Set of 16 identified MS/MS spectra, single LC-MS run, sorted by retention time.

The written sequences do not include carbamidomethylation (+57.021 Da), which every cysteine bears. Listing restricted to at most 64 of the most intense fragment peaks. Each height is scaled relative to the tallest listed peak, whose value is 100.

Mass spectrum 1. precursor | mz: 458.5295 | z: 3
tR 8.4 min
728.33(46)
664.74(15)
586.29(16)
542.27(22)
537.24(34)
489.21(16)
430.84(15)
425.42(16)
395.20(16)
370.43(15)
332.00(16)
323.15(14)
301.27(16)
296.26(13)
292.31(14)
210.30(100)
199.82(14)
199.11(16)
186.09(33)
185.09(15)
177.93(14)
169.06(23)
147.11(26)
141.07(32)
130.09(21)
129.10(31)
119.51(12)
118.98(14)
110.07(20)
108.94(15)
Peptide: ANDPTM(ox)GEGSNHK (0.90)
Modifications: oxidation on M6; Cleavages seen: 5 of 12; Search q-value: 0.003; Order taken from the database: A1-N2, P4-M6, G7-E8, G9-H12
Annotated peaks:
- y7, 728.33
- y10^2+, 537.24
- b2, 186.09
- y1-H2O, 129.10
- y1, 147.11
- b2-NH3, 169.06
- y5, 542.27
- y1-NH3, 130.09
- H immonium, 110.07

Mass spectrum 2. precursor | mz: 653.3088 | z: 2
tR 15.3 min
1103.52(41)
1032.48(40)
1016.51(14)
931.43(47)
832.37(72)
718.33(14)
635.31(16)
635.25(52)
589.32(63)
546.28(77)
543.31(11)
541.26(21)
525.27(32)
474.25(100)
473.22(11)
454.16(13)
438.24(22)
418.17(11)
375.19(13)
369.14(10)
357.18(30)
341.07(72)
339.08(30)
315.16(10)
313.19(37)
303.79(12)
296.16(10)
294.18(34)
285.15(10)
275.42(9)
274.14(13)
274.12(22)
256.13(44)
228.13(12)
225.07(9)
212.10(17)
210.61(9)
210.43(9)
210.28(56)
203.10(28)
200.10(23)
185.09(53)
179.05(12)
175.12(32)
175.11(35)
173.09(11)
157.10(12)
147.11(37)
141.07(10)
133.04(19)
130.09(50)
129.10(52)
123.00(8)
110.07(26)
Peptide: TTATVNEDPTEK (0.90)
Modifications: none; Cleavages seen: 7 of 11; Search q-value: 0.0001; Order taken from the database: E7-D8, P9-E11
Annotated peaks:
- b5, 474.25
- b8, 832.37
- b2-H2O, 185.09
- y1-H2O, 129.10
- y1-NH3, 130.09
- y8, 931.43
- b3-H2O, 256.13
- y10, 1103.52
- y9, 1032.48
- y1, 147.11
- a2, 175.11
- b4-H2O, 357.18
- b2, 203.10
- y6, 718.33
- b3, 274.14
- b4, 375.19
- TA internal, 173.09
- TVN internal, 315.16

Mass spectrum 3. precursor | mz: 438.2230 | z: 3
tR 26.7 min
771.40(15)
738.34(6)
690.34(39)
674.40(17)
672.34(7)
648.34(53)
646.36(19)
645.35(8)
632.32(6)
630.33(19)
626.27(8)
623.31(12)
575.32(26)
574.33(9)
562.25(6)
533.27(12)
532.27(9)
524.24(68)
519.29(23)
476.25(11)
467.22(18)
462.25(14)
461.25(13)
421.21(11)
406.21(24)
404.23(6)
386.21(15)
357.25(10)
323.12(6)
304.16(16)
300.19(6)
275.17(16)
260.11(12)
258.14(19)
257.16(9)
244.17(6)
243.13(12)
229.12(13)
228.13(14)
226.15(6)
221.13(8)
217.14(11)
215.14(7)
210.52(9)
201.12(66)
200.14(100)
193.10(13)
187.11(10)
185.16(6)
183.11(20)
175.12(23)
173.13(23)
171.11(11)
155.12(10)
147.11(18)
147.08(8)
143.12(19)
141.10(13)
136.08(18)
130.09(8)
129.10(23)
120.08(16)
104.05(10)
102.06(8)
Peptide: KPYSVDVGYER (0.99)
Modifications: none; Cleavages seen: 8 of 10; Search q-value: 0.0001; Order taken from the database: K1-P2, Y3-S4
Annotated peaks:
- y4, 524.24
- b6, 690.34
- b5, 575.32
- y1, 175.12
- Y immonium, 136.08
- y3, 467.22
- y2, 304.16
- b7-H2O, 771.40
- b7-H2O^2+, 386.21
- y5, 623.31
- b4, 476.25
- E immonium, 102.06
- b6-H2O, 672.34
- PYSVD internal, 562.25
- y6, 738.34
- b2, 226.15

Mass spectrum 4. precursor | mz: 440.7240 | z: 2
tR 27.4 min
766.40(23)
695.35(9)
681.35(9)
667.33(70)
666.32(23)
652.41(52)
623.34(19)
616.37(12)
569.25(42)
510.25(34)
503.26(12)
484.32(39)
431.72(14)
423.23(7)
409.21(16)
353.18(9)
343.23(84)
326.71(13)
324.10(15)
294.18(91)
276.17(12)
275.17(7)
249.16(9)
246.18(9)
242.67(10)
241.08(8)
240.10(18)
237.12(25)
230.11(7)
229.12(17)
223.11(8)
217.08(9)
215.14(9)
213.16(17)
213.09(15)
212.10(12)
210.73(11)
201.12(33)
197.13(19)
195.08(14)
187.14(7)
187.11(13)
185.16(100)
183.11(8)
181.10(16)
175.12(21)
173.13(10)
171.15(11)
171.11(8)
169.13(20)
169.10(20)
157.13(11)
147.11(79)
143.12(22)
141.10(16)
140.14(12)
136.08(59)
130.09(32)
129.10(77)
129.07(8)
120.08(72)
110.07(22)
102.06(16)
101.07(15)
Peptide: QELTDFK (0.99)
Modifications: none; Cleavages seen: 5 of 6; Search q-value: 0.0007; Order taken from the database: Q1-E2
Annotated peaks:
- y2, 294.18
- y1, 147.11
- y1-H2O, 129.10
- F immonium, 120.08
- b5-H2O, 569.25
- y4, 510.25
- y1-NH3, 130.09
- y5, 623.34
- b2-H2O, 240.10
- E immonium, 102.06
- y3, 409.21
- a1, 101.07
- precursor-H2O^2+, 431.72
- y2-H2O, 276.17
- b3-H2O, 353.18
- b2-NH3, 241.08
- a2, 230.11

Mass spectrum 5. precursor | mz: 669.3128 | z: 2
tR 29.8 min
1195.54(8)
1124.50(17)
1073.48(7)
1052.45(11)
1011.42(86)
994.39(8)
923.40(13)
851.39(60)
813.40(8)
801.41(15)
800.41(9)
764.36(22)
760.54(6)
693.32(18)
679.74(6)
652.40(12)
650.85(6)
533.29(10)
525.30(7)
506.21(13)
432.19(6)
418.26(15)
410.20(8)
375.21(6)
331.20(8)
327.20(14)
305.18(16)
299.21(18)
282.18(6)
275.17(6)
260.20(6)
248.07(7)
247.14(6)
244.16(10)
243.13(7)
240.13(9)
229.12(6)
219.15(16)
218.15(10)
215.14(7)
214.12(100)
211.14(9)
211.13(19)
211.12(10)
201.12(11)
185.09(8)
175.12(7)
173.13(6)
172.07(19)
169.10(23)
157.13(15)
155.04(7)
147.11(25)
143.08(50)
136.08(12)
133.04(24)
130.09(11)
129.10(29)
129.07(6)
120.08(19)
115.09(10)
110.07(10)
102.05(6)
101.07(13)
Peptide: AAALCSACDLSAK (0.99)
Modifications: only the fixed ones; Cleavages seen: 11 of 12; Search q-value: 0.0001; Order taken from the database: none
Annotated peaks:
- b3, 214.12
- y9, 1011.42
- y8, 851.39
- b2, 143.08
- y1-H2O, 129.10
- y1, 147.11
- C(cam) immonium, 133.04
- y7, 764.36
- a4, 299.21
- y6, 693.32
- y10, 1124.50
- y3, 305.18
- y4, 418.26
- b4, 327.20
- y9^2+, 506.21
- y2-NH3, 201.12
- y1-NH3, 130.09
- y5, 533.29
- y2, 218.15
- a2, 115.09
- y9-NH3, 994.39
- y11, 1195.54
- CS internal, 248.07
- DL internal, 229.12
- ALCS internal, 432.19

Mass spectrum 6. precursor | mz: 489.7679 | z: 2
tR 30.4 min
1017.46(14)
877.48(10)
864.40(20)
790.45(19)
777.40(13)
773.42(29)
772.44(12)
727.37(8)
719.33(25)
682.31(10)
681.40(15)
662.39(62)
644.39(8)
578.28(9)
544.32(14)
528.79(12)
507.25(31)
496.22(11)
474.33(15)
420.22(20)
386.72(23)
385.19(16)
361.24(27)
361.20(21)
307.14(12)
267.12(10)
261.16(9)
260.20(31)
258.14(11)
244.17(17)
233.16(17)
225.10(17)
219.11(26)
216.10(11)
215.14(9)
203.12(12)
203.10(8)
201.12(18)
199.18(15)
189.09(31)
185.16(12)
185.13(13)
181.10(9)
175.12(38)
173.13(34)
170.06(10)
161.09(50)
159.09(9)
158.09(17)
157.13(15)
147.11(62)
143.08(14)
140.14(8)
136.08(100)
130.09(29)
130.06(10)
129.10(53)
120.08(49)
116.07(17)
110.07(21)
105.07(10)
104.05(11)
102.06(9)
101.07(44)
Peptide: TSQGMLTIK (0.99)
Modifications: none; Cleavages seen: 7 of 8; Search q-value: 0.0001; Order taken from the database: G4-M5
Annotated peaks:
- y1, 147.11
- y6, 662.39
- y1-H2O, 129.10
- a2, 161.09
- Q immonium, 101.07
- b2, 189.09
- y2, 260.20
- y1-NH3, 130.09
- y7-NH3, 773.42
- y3, 361.24
- y7-H2O^2+, 386.72
- y7, 790.45
- y4, 474.33
- y7-H2O, 772.44
- M immonium, 104.05
- y8, 877.48

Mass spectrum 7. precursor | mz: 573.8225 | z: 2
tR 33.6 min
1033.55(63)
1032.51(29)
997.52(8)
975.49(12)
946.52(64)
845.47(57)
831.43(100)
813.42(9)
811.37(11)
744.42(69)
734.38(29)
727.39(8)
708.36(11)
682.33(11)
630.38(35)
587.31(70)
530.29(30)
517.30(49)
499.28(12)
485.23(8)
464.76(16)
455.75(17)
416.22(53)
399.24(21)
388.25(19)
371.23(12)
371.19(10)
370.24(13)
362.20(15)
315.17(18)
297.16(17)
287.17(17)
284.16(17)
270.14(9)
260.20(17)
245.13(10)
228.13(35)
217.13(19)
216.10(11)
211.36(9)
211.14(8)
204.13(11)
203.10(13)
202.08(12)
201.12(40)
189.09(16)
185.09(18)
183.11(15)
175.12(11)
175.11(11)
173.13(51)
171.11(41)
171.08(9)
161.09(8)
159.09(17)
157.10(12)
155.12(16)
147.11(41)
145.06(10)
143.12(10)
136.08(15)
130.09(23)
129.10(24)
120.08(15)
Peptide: LSTTNIEQIK (0.99)
Modifications: none; Cleavages seen: 9 of 9; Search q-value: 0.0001; Order taken from the database: none
Annotated peaks:
- y6, 744.42
- y8, 946.52
- y9, 1033.55
- y7, 845.47
- a2, 173.13
- y4, 517.30
- y1, 147.11
- b2, 201.12
- y5, 630.38
- NI internal, 228.13
- y1-H2O, 129.10
- y1-NH3, 130.09
- y3, 388.25
- TT-H2O internal, 185.09
- y2, 260.20
- b3-H2O, 284.16
- ST internal, 189.09
- y8-H2O^2+, 464.76
- b2-H2O, 183.11
- y3-H2O, 370.24
- TT internal, 203.10
- y3-NH3, 371.23
- y4-H2O, 499.28
- TT-CO internal, 175.11
- TN internal, 216.10
- IEQ internal, 371.19
- ST-H2O internal, 171.08
- ST-CO internal, 161.09
- y6-NH3, 727.39
- NIEQ internal, 485.23

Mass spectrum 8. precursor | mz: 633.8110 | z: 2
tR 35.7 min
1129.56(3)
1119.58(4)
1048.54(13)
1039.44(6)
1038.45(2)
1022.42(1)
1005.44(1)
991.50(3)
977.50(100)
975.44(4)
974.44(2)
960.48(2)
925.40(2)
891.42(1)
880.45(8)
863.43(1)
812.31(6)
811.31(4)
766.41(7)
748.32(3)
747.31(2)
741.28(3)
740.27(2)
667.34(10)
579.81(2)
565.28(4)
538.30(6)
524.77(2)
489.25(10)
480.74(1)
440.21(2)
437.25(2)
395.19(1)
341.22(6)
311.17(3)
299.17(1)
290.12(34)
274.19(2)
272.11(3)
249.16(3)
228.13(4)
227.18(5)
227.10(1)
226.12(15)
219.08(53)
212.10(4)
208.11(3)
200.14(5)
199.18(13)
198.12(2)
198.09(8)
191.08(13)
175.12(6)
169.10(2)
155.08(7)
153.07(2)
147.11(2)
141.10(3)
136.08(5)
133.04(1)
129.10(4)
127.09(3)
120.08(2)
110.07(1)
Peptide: M(ox)AAPNVETYVR (0.99)
Modifications: oxidation on M1; Cleavages seen: 10 of 10; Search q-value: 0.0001; Order taken from the database: none
Annotated peaks:
- y8, 977.50
- b2, 219.08
- b3, 290.12
- b3-CH4SO, 226.12
- y9, 1048.54
- a2, 191.08
- y8^2+, 489.25
- y5, 667.34
- y7, 880.45
- b2-CH4SO, 155.08
- y6, 766.41
- y1, 175.12
- y4, 538.30
- Y immonium, 136.08
- PN internal, 212.10
- y10, 1119.58
- PNV internal, 311.17
- b3-H2O, 272.11
- AP-CO internal, 141.10
- PNVE internal, 440.21
- y8-NH3, 960.48
- y3, 437.25
- AP internal, 169.10
- y2, 274.19
- y9^2+, 524.77
- y7-NH3, 863.43
- y8-NH3^2+, 480.74

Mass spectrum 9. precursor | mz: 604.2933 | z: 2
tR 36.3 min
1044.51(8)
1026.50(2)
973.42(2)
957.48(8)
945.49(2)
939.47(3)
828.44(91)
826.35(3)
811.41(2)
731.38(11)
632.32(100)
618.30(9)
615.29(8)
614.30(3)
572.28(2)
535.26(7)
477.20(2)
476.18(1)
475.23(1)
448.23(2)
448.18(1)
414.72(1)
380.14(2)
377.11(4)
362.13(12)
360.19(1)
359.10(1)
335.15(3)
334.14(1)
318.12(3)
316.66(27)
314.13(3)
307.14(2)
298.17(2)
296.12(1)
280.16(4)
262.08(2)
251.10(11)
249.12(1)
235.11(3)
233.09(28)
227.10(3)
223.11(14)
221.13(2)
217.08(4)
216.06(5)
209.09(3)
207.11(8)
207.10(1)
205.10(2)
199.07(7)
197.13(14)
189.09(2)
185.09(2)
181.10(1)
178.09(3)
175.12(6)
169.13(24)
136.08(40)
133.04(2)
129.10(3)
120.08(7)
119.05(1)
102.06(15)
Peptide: YSEPVPSICR (0.99)
Modifications: only the fixed ones; Cleavages seen: 9 of 9; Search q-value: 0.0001; Order taken from the database: none
Annotated peaks:
- y5, 632.32
- y7, 828.44
- Y immonium, 136.08
- b2-H2O, 233.09
- y5^2+, 316.66
- PV-CO internal, 169.13
- E immonium, 102.06
- PV internal, 197.13
- a2, 223.11
- b3-H2O, 362.13
- y6, 731.38
- b2, 251.10
- y9, 1044.51
- y8, 957.48
- y5-NH3, 615.29
- y4, 535.26
- SE-H2O internal, 199.07
- y1, 175.12
- PSI-H2O internal, 280.16
- SE internal, 217.08
- y2, 335.15
- EP internal, 227.10
- y2-NH3, 318.12
- y8-H2O, 939.47
- SEP internal, 314.13
- EP-H2O internal, 209.09
- y5-H2O, 614.30
- C(cam) immonium, 133.04
- y3, 448.23
- PS internal, 185.09
- b3, 380.14
- SE-CO internal, 189.09
- b4, 477.20
- y9-H2O, 1026.50
- y7-NH3, 811.41
- PSI internal, 298.17
- SEP-H2O internal, 296.12
- y7^2+, 414.72

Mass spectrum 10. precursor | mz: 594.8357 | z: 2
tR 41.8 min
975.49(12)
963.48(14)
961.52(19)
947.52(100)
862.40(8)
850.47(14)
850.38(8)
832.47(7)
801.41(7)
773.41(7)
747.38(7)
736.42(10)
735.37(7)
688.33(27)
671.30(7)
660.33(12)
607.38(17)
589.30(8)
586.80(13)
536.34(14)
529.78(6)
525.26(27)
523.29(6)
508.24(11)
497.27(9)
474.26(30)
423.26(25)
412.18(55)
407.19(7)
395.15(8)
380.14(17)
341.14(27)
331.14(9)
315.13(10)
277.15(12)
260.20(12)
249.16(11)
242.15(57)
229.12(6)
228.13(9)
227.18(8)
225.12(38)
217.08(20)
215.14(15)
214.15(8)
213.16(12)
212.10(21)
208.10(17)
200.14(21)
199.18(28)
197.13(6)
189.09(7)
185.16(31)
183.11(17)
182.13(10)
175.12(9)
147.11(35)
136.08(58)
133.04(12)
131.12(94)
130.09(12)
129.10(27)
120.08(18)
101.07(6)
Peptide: LQPNEAIYLK (0.99)
Modifications: none; Cleavages seen: 8 of 9; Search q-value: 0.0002; Order taken from the database: L1-Q2
Annotated peaks:
- y8, 947.52
- Y immonium, 136.08
- b2, 242.15
- PNEA internal, 412.18
- b2-NH3, 225.12
- y1, 147.11
- y8^2+, 474.26
- y1-H2O, 129.10
- PNEAI internal, 525.26
- PNE internal, 341.14
- PNEAIY internal, 688.33
- y3, 423.26
- y5, 607.38
- y4, 536.34
- y7, 850.47
- y1-NH3, 130.09
- y2, 260.20
- y6, 736.42
- NEA internal, 315.13
- a2, 214.15
- Q immonium, 101.07
Probably co-isolated: QVLDNLTMEK, charge 2, m/z 595.81; its peaks: b2 228.13, y3 407.19, y4 508.24, y6 735.37, y8 963.48

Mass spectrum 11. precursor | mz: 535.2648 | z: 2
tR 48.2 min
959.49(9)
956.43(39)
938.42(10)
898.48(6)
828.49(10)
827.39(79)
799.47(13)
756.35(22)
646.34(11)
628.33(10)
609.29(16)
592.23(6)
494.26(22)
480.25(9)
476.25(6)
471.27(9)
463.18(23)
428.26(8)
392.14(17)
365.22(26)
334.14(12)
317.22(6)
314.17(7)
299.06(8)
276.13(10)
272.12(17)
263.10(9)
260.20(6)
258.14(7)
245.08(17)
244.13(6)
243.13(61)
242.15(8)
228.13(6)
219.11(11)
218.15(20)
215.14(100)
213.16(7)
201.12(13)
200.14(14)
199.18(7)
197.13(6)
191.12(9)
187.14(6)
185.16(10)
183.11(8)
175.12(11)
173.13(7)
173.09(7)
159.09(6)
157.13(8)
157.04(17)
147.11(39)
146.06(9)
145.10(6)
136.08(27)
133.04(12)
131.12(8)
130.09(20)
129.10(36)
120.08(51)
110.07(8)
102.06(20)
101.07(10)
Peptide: IEAFDEFAK (0.99)
Modifications: none; Cleavages seen: 8 of 8; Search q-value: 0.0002; Order taken from the database: none
Annotated peaks:
- a2, 215.14
- y7, 827.39
- b2, 243.13
- F immonium, 120.08
- y8, 956.43
- y1, 147.11
- y1-H2O, 129.10
- y3, 365.22
- EAFD internal, 463.18
- y6, 756.35
- y4, 494.26
- E immonium, 102.06
- y2, 218.15
- y1-NH3, 130.09
- DE internal, 245.08
- FDE internal, 392.14
- y5, 609.29
- y2-H2O, 200.14
- y2-NH3, 201.12
- AFD internal, 334.14
- AF internal, 219.11
- y8-H2O, 938.42
- FD internal, 263.10
- AF-CO internal, 191.12
- b3, 314.17
- y4-H2O, 476.25

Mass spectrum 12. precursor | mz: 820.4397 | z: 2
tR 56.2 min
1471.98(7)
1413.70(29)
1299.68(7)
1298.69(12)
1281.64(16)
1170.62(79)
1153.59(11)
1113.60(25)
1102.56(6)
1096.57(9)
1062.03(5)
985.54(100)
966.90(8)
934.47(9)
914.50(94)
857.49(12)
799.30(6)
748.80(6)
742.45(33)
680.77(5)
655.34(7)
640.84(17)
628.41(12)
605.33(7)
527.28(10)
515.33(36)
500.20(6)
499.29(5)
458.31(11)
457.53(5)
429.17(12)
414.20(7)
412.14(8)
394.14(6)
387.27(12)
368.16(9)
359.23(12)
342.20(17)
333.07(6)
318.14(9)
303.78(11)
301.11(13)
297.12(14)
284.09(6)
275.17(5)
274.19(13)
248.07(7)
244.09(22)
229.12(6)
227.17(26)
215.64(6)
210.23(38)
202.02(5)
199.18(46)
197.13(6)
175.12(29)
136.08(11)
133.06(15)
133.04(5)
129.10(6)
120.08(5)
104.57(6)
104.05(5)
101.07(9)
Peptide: LLDQGQAGDNLGALVR (0.99)
Modifications: none; Cleavages seen: 12 of 15; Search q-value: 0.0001; Order taken from the database: G8-D9, N10-L11
Annotated peaks:
- y10, 985.54
- y9, 914.50
- y12, 1170.62
- a2, 199.18
- y5, 515.33
- y7, 742.45
- y14, 1413.70
- y1, 175.12
- b2, 227.17
- y11, 1113.60
- DQ internal, 244.09
- b3, 342.20
- y13-H2O^2+, 640.84
- y13-NH3, 1281.64
- y2, 274.19
- DQG internal, 301.11
- y3, 387.27
- DQGQ internal, 429.17
- y13, 1298.69
- y12-NH3, 1153.59
- y4, 458.31
- b5, 527.28
- y11-NH3, 1096.57
- Q immonium, 101.07
- b6, 655.34
- LDQG internal, 414.20
- LD internal, 229.12
- a5, 499.29

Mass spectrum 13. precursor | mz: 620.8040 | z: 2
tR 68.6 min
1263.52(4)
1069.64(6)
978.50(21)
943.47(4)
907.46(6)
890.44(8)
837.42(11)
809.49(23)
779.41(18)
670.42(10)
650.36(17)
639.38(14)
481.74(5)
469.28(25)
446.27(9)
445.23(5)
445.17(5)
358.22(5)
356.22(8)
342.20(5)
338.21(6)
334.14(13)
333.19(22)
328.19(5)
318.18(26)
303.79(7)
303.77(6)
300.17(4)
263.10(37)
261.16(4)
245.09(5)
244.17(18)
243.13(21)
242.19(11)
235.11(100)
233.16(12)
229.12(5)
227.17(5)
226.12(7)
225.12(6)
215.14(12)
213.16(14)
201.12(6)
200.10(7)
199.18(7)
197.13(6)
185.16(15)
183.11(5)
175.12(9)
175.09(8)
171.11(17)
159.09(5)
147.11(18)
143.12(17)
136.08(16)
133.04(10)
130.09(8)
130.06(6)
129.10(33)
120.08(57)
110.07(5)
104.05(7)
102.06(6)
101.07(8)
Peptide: DFAQEGFLWK (0.99)
Modifications: none; Cleavages seen: 7 of 9; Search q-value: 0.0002; Order taken from the database: D1-F2, G6-F7
Annotated peaks:
- a2, 235.11
- F immonium, 120.08
- b2, 263.10
- y1-H2O, 129.10
- GFL internal, 318.18
- y2, 333.19
- y8, 978.50
- y6, 779.41
- y1, 147.11
- y5, 650.36
- b3, 334.14
- FL-CO internal, 233.16
- y3, 446.27
- y7-NH3, 890.44
- Q immonium, 101.07
- y1-NH3, 130.09
- AQ internal, 200.10
- y7, 907.46
- E immonium, 102.06
- b2-H2O, 245.09
- W immonium, 159.09
- b4-NH3, 445.17
- y7-H2O^2+, 445.23
- LW internal, 300.17
- FL internal, 261.16

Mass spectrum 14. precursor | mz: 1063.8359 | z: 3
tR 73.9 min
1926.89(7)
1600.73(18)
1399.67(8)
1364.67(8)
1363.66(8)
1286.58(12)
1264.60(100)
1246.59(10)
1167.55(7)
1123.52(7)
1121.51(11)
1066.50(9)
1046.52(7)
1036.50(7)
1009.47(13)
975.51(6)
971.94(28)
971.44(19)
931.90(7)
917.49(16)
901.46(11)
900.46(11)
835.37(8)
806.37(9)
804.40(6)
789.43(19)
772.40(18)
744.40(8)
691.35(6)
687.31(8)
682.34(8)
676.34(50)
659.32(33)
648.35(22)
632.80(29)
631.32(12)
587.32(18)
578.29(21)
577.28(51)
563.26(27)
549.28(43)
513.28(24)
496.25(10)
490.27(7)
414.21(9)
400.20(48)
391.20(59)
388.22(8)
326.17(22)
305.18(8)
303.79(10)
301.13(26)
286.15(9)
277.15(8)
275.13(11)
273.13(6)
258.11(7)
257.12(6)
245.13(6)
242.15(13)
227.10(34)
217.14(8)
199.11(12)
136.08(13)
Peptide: IMEDANVHVNYLSNPEVPTGTCAVCITGK (0.90)
Modifications: only the fixed ones; Cleavages seen: 12 of 28; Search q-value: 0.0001; Order taken from the database: I1-M2, E3-V9, S13-N14, P15-E16, G20-V24, C25-I26, T27-K29
Annotated peaks:
- y12, 1264.60
- NYL internal, 391.20
- y12^2+, 632.80
- PEV internal, 326.17
- y5, 578.29
- b14, 1600.73
- Y immonium, 136.08
- b9, 1009.47
- b11, 1286.58
- y12-H2O, 1246.59
- y10, 1066.50
- a2, 217.14
- y13 isotope, 1364.67
- y3, 305.18
- b12, 1399.67
- y13, 1363.66
- y13^2+, 682.34
- y11, 1167.55
- VNYL internal, 490.27
- b10, 1123.52
- b2, 245.13

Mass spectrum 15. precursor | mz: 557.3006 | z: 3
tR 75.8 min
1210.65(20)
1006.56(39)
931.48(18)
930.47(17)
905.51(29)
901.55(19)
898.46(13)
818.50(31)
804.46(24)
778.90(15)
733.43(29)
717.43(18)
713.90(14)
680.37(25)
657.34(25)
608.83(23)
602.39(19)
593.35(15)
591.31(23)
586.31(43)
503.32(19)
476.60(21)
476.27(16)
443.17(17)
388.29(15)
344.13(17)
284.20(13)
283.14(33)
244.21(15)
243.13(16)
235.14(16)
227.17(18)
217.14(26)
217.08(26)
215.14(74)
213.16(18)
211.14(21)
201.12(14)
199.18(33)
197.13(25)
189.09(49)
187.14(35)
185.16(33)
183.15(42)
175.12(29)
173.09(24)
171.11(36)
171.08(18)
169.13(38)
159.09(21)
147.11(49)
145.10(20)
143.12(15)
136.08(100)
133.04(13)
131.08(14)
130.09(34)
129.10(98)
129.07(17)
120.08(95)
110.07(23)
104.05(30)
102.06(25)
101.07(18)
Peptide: IGSTTGFTTAMVDKLK (0.99)
Modifications: none; Cleavages seen: 11 of 15; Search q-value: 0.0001; Order taken from the database: S3-T5, G6-F7, K14-L15
Annotated peaks:
- y1-H2O, 129.10
- F immonium, 120.08
- y1, 147.11
- y9, 1006.56
- b2, 171.11
- y1-NH3, 130.09
- M immonium, 104.05
- y8, 905.51
- y6, 733.43
- y7, 804.46
- y11, 1210.65
- y4, 503.32
- y5, 602.39
- y3, 388.29
- a2, 143.12
- y15^2+, 778.90

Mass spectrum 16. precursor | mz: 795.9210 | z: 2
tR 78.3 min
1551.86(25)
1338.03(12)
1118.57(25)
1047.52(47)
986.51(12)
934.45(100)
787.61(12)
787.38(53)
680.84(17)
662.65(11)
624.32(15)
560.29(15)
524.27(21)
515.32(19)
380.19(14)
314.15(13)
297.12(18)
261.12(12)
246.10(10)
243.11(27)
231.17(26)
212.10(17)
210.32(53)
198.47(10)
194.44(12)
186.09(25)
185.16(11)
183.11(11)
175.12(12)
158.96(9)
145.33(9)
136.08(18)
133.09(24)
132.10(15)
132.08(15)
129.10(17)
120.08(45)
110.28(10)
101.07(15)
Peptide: YPNPAMLFIANQVI (0.99)
Modifications: none; Cleavages seen: 7 of 13; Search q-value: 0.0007; Order taken from the database: Y1-P2, N3-L7, N11-Q12
Annotated peaks:
- b8, 934.45
- b7, 787.38
- b9, 1047.52
- F immonium, 120.08
- NQ internal, 243.11
- y2, 231.17
- AN internal, 186.09
- b10, 1118.57
- Y immonium, 136.08
- PN internal, 212.10
- PAMLF internal, 560.29
- y1, 132.10
- PNPAML internal, 624.32
- Q immonium, 101.07
- PNPA internal, 380.19
- ANQ internal, 314.15
- b2, 261.12

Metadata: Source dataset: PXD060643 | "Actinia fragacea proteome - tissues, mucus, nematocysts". Organism: Actinia fragacea. Sample details: material: nematocysts; extract: SDT buffer protein extract, trypsin digest. Proteins were digested with trypsin. Run on Q Exactive HF.